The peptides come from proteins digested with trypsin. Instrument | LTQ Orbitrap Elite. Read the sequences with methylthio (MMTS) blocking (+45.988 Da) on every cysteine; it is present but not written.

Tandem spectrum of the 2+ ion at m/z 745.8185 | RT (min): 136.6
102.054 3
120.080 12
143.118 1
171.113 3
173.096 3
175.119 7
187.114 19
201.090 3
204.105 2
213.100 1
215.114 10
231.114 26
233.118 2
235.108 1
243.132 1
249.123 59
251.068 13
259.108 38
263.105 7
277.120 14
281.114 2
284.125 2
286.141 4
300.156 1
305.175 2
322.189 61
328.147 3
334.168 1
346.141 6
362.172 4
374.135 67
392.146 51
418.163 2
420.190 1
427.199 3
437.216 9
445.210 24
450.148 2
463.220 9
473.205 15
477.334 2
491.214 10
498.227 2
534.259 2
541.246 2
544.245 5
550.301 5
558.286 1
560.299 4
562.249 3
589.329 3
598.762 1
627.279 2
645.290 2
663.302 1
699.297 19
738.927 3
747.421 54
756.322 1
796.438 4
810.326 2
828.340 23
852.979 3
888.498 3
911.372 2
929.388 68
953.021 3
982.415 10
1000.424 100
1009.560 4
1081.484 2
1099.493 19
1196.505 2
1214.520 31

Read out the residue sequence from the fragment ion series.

The precursor at m/z 745.8185, charge 2+, has a neutral mass of 1489.622 Da.

The y ions, taken from the C-terminus, build up from water plus a proton (19.018):
y1 175.119: +156.101 = R
y2 322.189: +147.070 = F
y3 437.216: +115.027 = D
y4 550.301: +113.085 = L/I
y5 699.297: +148.996 = C(+45.99)
y6 828.340: +129.043 = E
y7 929.388: +101.048 = T
y8 1000.424: +71.036 = A
y9 1099.493: +99.069 = V
y10 1214.520: +115.027 = D
MH+ - last y ion: 276.11 = a mass that would fit E + F

In the b series, reading runs from the N-terminus and begins at a proton (1.007):
b2 277.120: +276.113 = a mass that would fit E + F
b3 392.146: +115.026 = D
b4 491.214: +99.068 = V
b5 562.249: +71.035 = A
b6 663.302: +101.053 = T

Partial sequence: {276.113}DVATECLDFR. L stands for leucine or isoleucine, which have the same mass.

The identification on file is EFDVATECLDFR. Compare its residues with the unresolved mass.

276.113 Da is EF, whose residues add up to 276.111.
Total: 1489.622 Da calculated, 1489.622 Da from the precursor.

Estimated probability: 0.99
What each peak is: 102.054 = a1 | 120.080 = Imm-F | 143.118 = int VA-CO | 171.113 = int VA | 175.119 = y1 | 235.108 = int FD-CO | 249.123 = a2 | 259.108 = b2-H2O | 263.105 = int FD | 277.120 = b2 | 286.141 = int DVA | 322.189 = y2 | 362.172 = int FDV | 374.135 = b3-H2O | 392.146 = b3 | 420.190 = y3-NH3 | 437.216 = y3 | 463.220 = a4 | 473.205 = b4-H2O | 491.214 = b4 | 534.259 = a5 | 541.246 = y9-H2O++ | 544.245 = b5-H2O | 550.301 = y4 | 562.249 = b5 | 598.762 = y10-H2O++ | 645.290 = b6-H2O | 663.302 = b6 | 699.297 = y5 | 810.326 = y6-H2O | 828.340 = y6 | 911.372 = y7-H2O | 929.388 = y7 | 982.415 = y8-H2O | 1000.424 = y8 | 1081.484 = y9-H2O | 1099.493 = y9 | 1196.505 = y10-H2O | 1214.520 = y10